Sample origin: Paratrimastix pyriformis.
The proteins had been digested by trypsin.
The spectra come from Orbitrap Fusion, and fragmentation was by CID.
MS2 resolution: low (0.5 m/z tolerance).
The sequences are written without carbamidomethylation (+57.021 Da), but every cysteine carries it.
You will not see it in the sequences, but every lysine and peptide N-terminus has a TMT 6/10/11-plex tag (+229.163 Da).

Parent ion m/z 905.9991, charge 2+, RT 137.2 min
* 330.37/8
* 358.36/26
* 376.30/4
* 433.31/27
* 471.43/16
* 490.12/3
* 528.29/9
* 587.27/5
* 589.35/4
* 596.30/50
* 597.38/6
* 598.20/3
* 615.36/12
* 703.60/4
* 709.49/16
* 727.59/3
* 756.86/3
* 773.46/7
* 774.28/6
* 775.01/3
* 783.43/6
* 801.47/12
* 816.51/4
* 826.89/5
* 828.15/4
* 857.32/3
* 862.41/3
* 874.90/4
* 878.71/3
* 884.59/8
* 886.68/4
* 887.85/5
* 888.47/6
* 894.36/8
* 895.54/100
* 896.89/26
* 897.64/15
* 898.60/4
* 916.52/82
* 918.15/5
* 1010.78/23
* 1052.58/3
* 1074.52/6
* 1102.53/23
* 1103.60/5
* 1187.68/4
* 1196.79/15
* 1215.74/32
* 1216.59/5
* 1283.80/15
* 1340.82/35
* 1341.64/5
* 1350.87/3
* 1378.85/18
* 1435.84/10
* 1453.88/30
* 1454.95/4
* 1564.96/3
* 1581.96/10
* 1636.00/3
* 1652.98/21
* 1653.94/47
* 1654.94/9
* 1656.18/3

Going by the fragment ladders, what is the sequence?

Charge 2+ and m/z 905.9991 put the neutral mass of the precursor at 1809.984 Da.

With water plus a proton (19.018) as the starting point, the y ladder from the C-terminus reads:
y1 376.30: +357.28 = K(+229.16)
y2 433.31: +57.01 = G
y3 596.30: +162.99 = Y
y4 709.49: +113.19 = L/I
y5 895.54: +186.05 = W
y6 1010.78: +115.24 = D
y7 1196.79: +186.01 = W
y8 1283.80: +87.01 = S
y9 1340.82: +57.02 = G
y10 1453.88: +113.06 = L/I
Interval from the last y ion to the full peptide (MH+): 357.11 = Q with the terminal +229.16

b fragments, read from the N-terminus, starting with one proton (1.007):
b1 358.36: +357.35 = Q with the terminal +229.16
b2 471.43: +113.07 = L/I
b3 528.29: +56.86 = G
b4 615.36: +87.07 = S
b5 801.47: +186.11 = W
b6 916.52: +115.05 = D
b7 1102.53: +186.01 = W
b8 1215.74: +113.21 = L/I
b9 1378.85: +163.11 = Y
b10 1435.84: +56.99 = G
Remaining mass between the last b ion and MH+ - H2O: 357.14 = K(+229.16)

The assignment is QLGSWDWIYGK, and calculation gives its mass as 1809.982 Da. The ladders do not distinguish L from I.

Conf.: 99%
Peak labels: y1 at 376.30; y2 at 433.31; y3 at 596.30; y4 at 709.49; y5 at 895.54; y6 at 1010.78; y7 at 1196.79; y8 at 1283.80; y9 at 1340.82; y10 at 1453.88; y10++ at 727.59; b1 at 358.36; b2 at 471.43; b3 at 528.29; b4 at 615.36; b5 at 801.47; b6 at 916.52; b7 at 1102.53; b8 at 1215.74; b9 at 1378.85; b10 at 1435.84; y5-NH3 at 878.71; b5-H2O at 783.43; a1 at 330.37; a5 at 773.46; a8 at 1187.68; a9 at 1350.87; p-H2O++ at 896.89; b7 isotope at 1103.60; b8 isotope at 1216.59; y9 isotope at 1341.64; y10 isotope at 1454.95